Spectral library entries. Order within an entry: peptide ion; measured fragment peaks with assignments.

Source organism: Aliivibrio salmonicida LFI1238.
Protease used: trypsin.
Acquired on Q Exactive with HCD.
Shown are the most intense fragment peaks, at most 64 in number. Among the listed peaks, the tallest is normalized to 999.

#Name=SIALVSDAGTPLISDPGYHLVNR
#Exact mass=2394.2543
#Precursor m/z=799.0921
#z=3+
m/z	height	Ion
171.113	48
173.129	416	a2
175.119	127	y1
183.149	153	internal PL-CO
185.129	185	internal IA
185.165	98	internal LV-CO
187.071	41	internal DA
199.180	40	internal LI-CO
201.123	499	b2
207.113	36
211.144	225	internal PL
212.103	47
213.160	65	internal LV
215.139	43
227.139	38
227.175	41	internal LI
228.134	36
229.118	39
240.134	36
254.150	74	b3-H2O
262.119	40
272.160	794	b3
274.103	39	internal SDA
282.181	41
284.197	81	internal ALV
288.203	44
289.162	70	y2
324.228	69	internal PLI
340.223	39
345.141	49	internal DAGT
353.218	65
357.250	106	a4
367.234	63	b4-H2O
371.229	71	internal ALVS
385.245	210	b4
388.229	74	y3
396.151	51
411.260	36	internal PLIS
414.162	90
432.173	49
455.203	36	internal PGYH
466.302	51	b5-H2O
478.260	185	y8^2
484.312	45	b5
501.315	88	y4
508.277	36
513.231	40
526.288	171	internal PLISD
624.299	38
638.372	81	y5
740.899	188	y13^2
938.487	51	y8-NH3
947.496	49
955.511	999	y8
956.983	37
1004.524	48	b20^2
1070.535	80	y9
1135.568	39
1157.570	289	y10
1167.585	66
1199.563	36
1270.655	135	y11
1383.736	38	y12
1480.793	240	y13
Estimated confidence: 99%

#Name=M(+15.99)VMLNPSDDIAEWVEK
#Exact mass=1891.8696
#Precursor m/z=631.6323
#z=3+
m/z	height	Ion
136.076	346
143.118	110
147.113	241	y1
155.118	129
157.097	164
157.134	129
159.092	420	imm. W
167.081	87
169.134	111
173.129	278
175.119	392
183.113	123	b2-CH4SO
185.092	92
185.128	126
185.165	97
197.128	117
199.180	156
201.087	134
201.123	497
215.139	109
217.082	88
219.116	379	a2
228.134	107
229.118	207
233.165	183
234.124	117
240.134	149
247.111	403	b2
258.145	344	y2-H2O
258.160	90
261.159	125
274.118	850
276.155	256	y2
282.108	164	internal PSD-H2O
292.129	406
300.119	136	internal PSD
314.153	88	b3-CH4SO
359.174	140	internal MLN
375.223	201	y3
377.218	175
378.151	624	b3
387.166	248	internal AEW
405.213	241
415.146	378	internal PSDD
444.293	490
486.237	131	internal AEWV
491.236	181	b4
559.321	121
560.256	90
561.303	281	y4
605.279	499	b5
690.345	211	y5
745.384	999
761.382	739	y6
803.479	117
807.435	132
858.467	863
874.466	132	y7
878.474	132
879.464	138
971.553	259
989.492	111	y8
1019.419	86	b9
1104.521	212	y9
Estimated confidence: 98%

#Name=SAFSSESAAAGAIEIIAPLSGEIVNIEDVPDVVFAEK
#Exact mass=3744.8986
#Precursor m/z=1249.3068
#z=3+
m/z	height	Ion
258.145	100	y2-H2O
274.103	74	internal SGE
276.155	93	y2
298.176	121	internal PLS
312.155	230	internal DVP
327.202	51	internal IVN
347.192	194	y3
383.228	64
387.187	79	internal LSGE
411.224	152	internal VPDV
427.255	57	internal AIEI
442.230	58
456.245	100	internal EIVN
466.230	69
484.241	380	internal PLSGE
494.261	533	y4
513.267	57
555.277	130
555.315	77
558.293	73	internal PDVVF
569.329	82
573.230	58
591.241	60	b6-H2O
593.330	260	y5
597.323	242	internal PLSGEI
626.352	93
629.328	76	internal PDVVFA
640.363	52
668.360	103
692.397	135	y6
696.394	148
731.299	82
739.436	62
749.310	69	b8-H2O
758.372	79
767.319	58	b8
767.428	78
802.335	56
810.429	81
820.346	122	b9-H2O
838.357	102	b9
891.384	102	b10-H2O
904.477	999	y8
909.394	103	b10
923.520	119
948.405	58	b11-H2O
966.415	67	b11
994.557	77
1003.545	233	y9
1019.442	103	b12-H2O
1037.452	128	b12
1085.568	51	y20^2
1118.572	211	y10
1132.525	55	b13-H2O
1150.537	82	b13
1167.592	56
1229.604	73	y11-H2O
1247.615	454	y11
1279.579	96	b14
1360.700	139	y12
1392.665	72	b15
1474.743	274	y13
1573.811	170	y14
1576.798	55	b17
Estimated confidence: 99%

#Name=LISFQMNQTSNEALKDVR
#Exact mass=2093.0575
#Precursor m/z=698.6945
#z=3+
m/z	height	Ion
147.113	108
155.118	114
157.133	120
159.092	98
166.061	98
169.097	110
171.113	105
175.119	252	y1
185.128	120
186.124	118
197.128	85
199.180	801	a2
201.123	91
207.113	285
215.139	89
219.116	220
223.155	98
226.118	80
227.103	86
227.175	266	b2
230.150	149
234.124	135
235.108	145
242.150	96
243.108	69
251.150	520
258.145	84
272.172	135
274.187	999	y2
276.134	93
284.172	88
284.196	79
296.196	113	b3-H2O
298.140	226
314.207	67	b3
316.186	78
363.165	164	internal SFQ
389.214	124	y3
398.219	240
411.223	161
442.193	83
502.261	66
517.309	89	y4
531.336	95
630.394	69	y5
646.853	67
687.851	74	y12^2
701.430	119	y6
753.372	107	y13^2
808.892	114	y14-NH3^2
815.441	204
846.405	100
846.913	114
850.415	554
878.410	101
923.950	389
934.452	136	y16^2
944.523	83	y8
1030.574	83
1031.550	170	y9
1101.513	67
1132.593	157	y10
1292.702	86
1374.698	111	y12
Estimated confidence: 99%

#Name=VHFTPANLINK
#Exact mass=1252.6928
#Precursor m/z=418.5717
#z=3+
m/z	height	Ion
87.056	195	imm. N
87.100	80
102.055	114
104.053	87
110.071	154	imm. H
120.081	239	imm. F
124.039	61
129.066	68
129.102	999	y1-H2O
130.086	198	y1-NH3
136.076	389
141.102	52
143.118	305
147.076	64
147.113	380	y1
149.023	141
157.097	86
166.061	85
171.113	76
175.119	93
183.112	59
197.128	209
199.180	76
200.139	221
209.092	69
215.139	158
218.150	62
220.108	89
226.118	141
227.175	58
228.134	171
229.119	59
229.132	82
234.144	55
237.134	420	b2
244.129	102	y2-NH3
261.155	493	y2
277.658	157
282.650	64	b5-H2O^2
291.655	89	b5^2
317.692	241
341.218	54	internal NLI
365.219	72
367.233	53
374.239	236	y3
375.207	66
384.202	206	b3
414.177	106
425.730	168
441.224	57
442.278	53
467.240	105	b4-H2O
485.250	520	b4
487.323	82	y4
494.261	75
507.261	169
584.339	77	y5-NH3
593.328	57
601.366	119	y5
653.341	54	b6
666.345	91
680.397	122
722.370	79
767.380	50	b7
Estimated confidence: 99%